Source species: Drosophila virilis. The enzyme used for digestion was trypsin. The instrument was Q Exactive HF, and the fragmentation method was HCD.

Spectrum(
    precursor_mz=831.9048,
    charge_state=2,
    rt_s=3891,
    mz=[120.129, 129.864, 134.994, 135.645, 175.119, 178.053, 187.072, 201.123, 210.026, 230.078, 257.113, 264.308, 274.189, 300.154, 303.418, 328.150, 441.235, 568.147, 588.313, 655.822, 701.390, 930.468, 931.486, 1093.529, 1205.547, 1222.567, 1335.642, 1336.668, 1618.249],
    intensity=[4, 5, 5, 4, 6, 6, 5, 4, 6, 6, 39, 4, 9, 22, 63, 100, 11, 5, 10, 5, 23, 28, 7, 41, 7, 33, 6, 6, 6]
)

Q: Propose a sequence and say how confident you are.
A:
#1 [+42.0106]-VDALEYNDINAEVR | secure

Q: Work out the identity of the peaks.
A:
  175.119 y(1)
  274.189 y(2)
  588.313 y(5)
  701.390 y(6)
  930.468 y(8)
  1093.529 y(9)
  1222.567 y(10)
  1335.642 y(11)
  257.113 b(2)
  328.150 b(3)
  441.235 b(4)
  1205.547 y(10)-NH3
  300.154 a(3)
  187.072 internal DA
  230.078 internal ND

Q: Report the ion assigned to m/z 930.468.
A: Peak m/z 930.468 -> y(8): the last 8 residues (NDINAEVR), charge 1+.

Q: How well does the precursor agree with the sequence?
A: Since the calculated m/z is 831.9021, the error works out to +3.2 ppm.